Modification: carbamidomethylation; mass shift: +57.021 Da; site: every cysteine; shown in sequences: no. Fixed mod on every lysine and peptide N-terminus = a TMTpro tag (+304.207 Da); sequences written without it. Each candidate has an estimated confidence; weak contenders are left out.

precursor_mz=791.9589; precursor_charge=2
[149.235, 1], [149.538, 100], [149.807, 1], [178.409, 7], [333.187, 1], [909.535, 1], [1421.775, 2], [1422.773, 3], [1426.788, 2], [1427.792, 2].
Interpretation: TINLYLVETGR (confidence 60%)
Precursor neutral mass: 1581.903 Da
Annotation:
333.187  y3
909.535  b5

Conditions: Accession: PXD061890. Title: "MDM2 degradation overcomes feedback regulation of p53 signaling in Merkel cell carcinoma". Taxon: Homo sapiens. Proteins were subjected to digestion with trypsin. Precursors were fragmented using HCD; instrument: Orbitrap Fusion Lumos.